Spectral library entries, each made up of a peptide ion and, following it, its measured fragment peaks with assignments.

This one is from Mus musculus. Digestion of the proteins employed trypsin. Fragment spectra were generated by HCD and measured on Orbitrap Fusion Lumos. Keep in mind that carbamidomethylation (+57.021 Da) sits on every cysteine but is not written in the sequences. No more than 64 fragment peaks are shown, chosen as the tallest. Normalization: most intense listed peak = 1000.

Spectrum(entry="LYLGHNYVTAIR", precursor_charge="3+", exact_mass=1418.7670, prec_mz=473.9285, masses=np.array([136.076, 249.160, 836.462, 296.924, 460.289, 487.265, 572.316, 178.258, 653.848, 722.420, 277.153, 515.773, 262.937, 559.357, 175.119, 308.171, 563.810, 195.088, 129.102, 120.081, 359.240, 201.123, 338.935, 1030.543, 267.116, 178.277, 147.113, 498.260, 235.968, 294.029, 210.025, 723.433, 252.108, 310.180, 261.090, 288.204, 179.037, 737.384, 231.113, 861.427, 136.064, 159.092, 847.412, 698.359, 355.963, 303.214, 417.217, 191.118, 220.927, 143.118, 200.138, 282.963, 1048.520, 171.112, 221.834, 179.055, 160.075, 290.391, 233.096, 249.983, 264.962, 158.197, 177.739, 178.052]), heights=np.array([1000, 892, 799, 765, 690, 648, 556, 479, 467, 410, 348, 315, 312, 312, 261, 228, 226, 210, 194, 189, 187, 174, 172, 170, 141, 140, 136, 134, 124, 118, 116, 102, 100, 94, 93, 93, 92, 91, 88, 88, 85, 85, 83, 77, 76, 76, 76, 72, 71, 70, 70, 70, 69, 67, 66, 64, 64, 64, 63, 61, 60, 57, 53, 53]), assignment=["immonium Y", "a2", "y7", "", "y4", "y8^2", "y10^2", "", "y11^2", "y6", "b2", "y9^2", "", "y5", "y1", "int LGH", "y10-NH3^2", "int GH", "", "", "y3", "int VT", "", "y9", "", "", "", "", "", "", "", "", "int HN", "", "", "y2", "", "", "", "b7", "", "", "", "b6", "", "", "", "", "", "int LG-CO", "", "", "", "int LG", "", "", "", "", "", "", "", "", "", ""])
ID confidence: firm, 99%

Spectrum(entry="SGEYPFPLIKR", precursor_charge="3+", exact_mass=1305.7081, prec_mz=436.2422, masses=np.array([626.435, 571.381, 570.379, 217.133, 313.721, 136.076, 286.194, 145.061, 274.103, 870.552, 569.377, 670.451, 183.113, 773.501, 175.119, 245.128, 285.693, 120.081, 178.263, 771.503, 201.123, 669.446, 517.312, 173.128, 416.297, 282.182, 265.118, 143.118, 387.257, 247.107, 529.383, 473.327, 129.102, 285.191, 261.123, 187.071, 156.076, 210.025, 215.138, 430.273, 668.449, 319.141, 183.149, 197.127, 291.192, 770.495, 237.161, 551.270, 534.220, 169.097, 335.227, 568.338, 211.144, 573.331, 984.880, 1109.353, 303.213, 284.674, 408.187, 567.333, 128.107, 147.114, 472.327, 606.365]), heights=np.array([1000, 649, 580, 383, 375, 308, 229, 220, 218, 215, 212, 212, 195, 191, 187, 186, 184, 180, 175, 168, 138, 138, 127, 117, 108, 102, 99, 93, 86, 83, 77, 73, 72, 67, 64, 64, 62, 61, 54, 52, 48, 47, 47, 45, 42, 42, 41, 41, 40, 35, 35, 35, 35, 34, 33, 31, 31, 30, 30, 30, 30, 29, 29, 29]), assignment=["y5", "", "", "", "y5^2", "immonium Y", "", "b2", "b3", "y7", "", "", "", "y6", "y1", "", "", "immonium F", "", "", "", "", "y8^2", "", "y3", "", "", "", "y6^2", "", "y4", "", "", "", "", "", "", "", "", "", "", "", "", "", "", "", "", "", "b5", "", "", "", "", "", "", "", "y2", "", "", "", "", "", "", ""])
ID confidence: firm, 99%

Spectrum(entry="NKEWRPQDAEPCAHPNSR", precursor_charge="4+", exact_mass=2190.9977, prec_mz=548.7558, masses=np.array([898.478, 129.102, 770.418, 473.247, 650.626, 607.613, 522.992, 544.752, 522.743, 200.139, 469.717, 544.500, 520.246, 209.092, 544.281, 619.307, 328.198, 760.381, 805.408, 938.426, 513.787, 610.308, 540.239, 226.119, 1012.445, 881.460, 540.809, 713.399, 516.233, 490.258, 540.497, 883.407, 542.934, 372.188, 175.119, 520.501, 535.741, 535.997, 737.358, 740.332, 696.654, 369.198, 697.330, 718.373, 305.657, 184.108, 1019.500, 694.335, 440.739, 644.625, 268.129, 627.796, 716.870, 542.605, 681.339, 198.123, 451.269, 571.780, 338.183, 569.756, 739.827, 243.144, 308.172, 543.258]), heights=np.array([1000, 691, 553, 539, 495, 365, 344, 340, 314, 310, 279, 249, 168, 159, 156, 156, 152, 145, 143, 131, 125, 124, 122, 108, 108, 98, 95, 88, 88, 87, 81, 80, 79, 78, 77, 77, 74, 72, 72, 71, 71, 68, 68, 67, 67, 64, 62, 60, 59, 59, 59, 59, 57, 57, 56, 56, 55, 53, 52, 51, 51, 51, 45, 45]), assignment=["", "", "", "y4", "y16^3", "y15^3", "", "precursor-NH3^4 iso1", "", "", "y8^2", "precursor-NH3^4", "y17^4", "", "", "", "", "", "", "y8", "", "y5", "", "b2-NH3", "", "", "", "", "", "", "", "", "", "b3", "y1", "y17^4 iso1", "", "", "", "y13^2 iso1", "", "", "", "", "y5^2", "", "", "", "", "", "", "b10^2", "", "", "y6", "", "", "", "", "y10^2", "y13^2", "b2", "", ""])
ID confidence: firm, 99%